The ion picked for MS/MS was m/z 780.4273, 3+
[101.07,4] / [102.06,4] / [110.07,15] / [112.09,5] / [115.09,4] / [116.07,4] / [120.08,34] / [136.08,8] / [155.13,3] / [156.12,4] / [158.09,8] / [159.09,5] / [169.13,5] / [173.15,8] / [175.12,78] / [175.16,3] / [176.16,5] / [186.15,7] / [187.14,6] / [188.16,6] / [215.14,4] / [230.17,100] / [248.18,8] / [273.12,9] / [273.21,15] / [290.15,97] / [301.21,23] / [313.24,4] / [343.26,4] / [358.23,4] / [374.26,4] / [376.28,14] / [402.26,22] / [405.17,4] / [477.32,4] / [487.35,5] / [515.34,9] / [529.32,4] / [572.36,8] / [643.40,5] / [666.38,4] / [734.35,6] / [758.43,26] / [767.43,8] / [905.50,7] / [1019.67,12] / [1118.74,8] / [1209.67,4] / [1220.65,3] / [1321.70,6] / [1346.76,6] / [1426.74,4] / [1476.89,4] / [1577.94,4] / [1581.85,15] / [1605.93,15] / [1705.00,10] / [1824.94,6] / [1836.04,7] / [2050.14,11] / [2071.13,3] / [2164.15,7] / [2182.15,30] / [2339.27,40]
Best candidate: (+229.16)-ATIGADFLTK(+229.16)EVMVDDR
ID confidence: secure, 99%
Alternative assignments: n/a
Elemental formula: C97[13C]8H173N23[15N]2O32S
Calculated mass: 2338.2608 Da
Precursor mass error: -0.3 ppm
Backbone bonds with an ion: 16 of 16
Organism: Homo sapiens
Neutral mass: 2338.260 Da
Residues the ladder does not order: none
What each peak is:
[101.07,4] ? / [102.06,4] immonium E / [110.07,15] ? / [112.09,5] immonium R-NH3 / [115.09,4] ? / [116.07,4] ? / [120.08,34] immonium F / [136.08,8] ? / [155.13,3] ? / [156.12,4] ? / [158.09,8] y1-NH3 / [159.09,5] ? / [169.13,5] ? / [173.15,8] ? / [175.12,78] y1 / [175.16,3] ? / [176.16,5] ? / [186.15,7] ? / [187.14,6] TI-CO internal / [188.16,6] ? / [215.14,4] TI internal / [230.17,100] intact tag / [248.18,8] ? / [273.12,9] y2-NH3 / [273.21,15] a1 / [290.15,97] y2 / [301.21,23] b1 / [313.24,4] ? / [343.26,4] ? / [358.23,4] ? / [374.26,4] a2 / [376.28,14] ? / [402.26,22] b2 / [405.17,4] y3 / [477.32,4] ? / [487.35,5] a3 / [515.34,9] b3 / [529.32,4] ? / [572.36,8] b4 / [643.40,5] b5 / [666.38,4] ? / [734.35,6] y6 / [758.43,26] b6 / [767.43,8] ? / [905.50,7] b7 / [1019.67,12] ? / [1118.74,8] ? / [1209.67,4] ? / [1220.65,3] y8 / [1321.70,6] y9 / [1346.76,6] ? / [1426.74,4] ? / [1476.89,4] b10 / [1577.94,4] a11 / [1581.85,15] y11 / [1605.93,15] b11 / [1705.00,10] b12 / [1824.94,6] y14 / [1836.04,7] b13 / [2050.14,11] b15 / [2071.13,3] ? / [2164.15,7] ? / [2182.15,30] ? / [2339.27,40] prec

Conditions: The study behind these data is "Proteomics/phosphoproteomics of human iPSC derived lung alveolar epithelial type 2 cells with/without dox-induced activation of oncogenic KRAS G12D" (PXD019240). The sample was obtained from Homo sapiens. Experimental condition: strain: iPSC line with NKX2-1 GFP and SFTPC tdTomato reporters; material: iPSC-derived alveolar epithelial type 2 cells; genotype: doxycycline-inducible KRAS G12D in AAVS1; extract: whole proteome; tmt mix: doxycycline vs vehicle. The peptides come from proteins digested with trypsin. Measured on Q Exactive HF-X. Peaks come from MaxQuant's processed lists, in which most multiply charged fragments are given as 1+.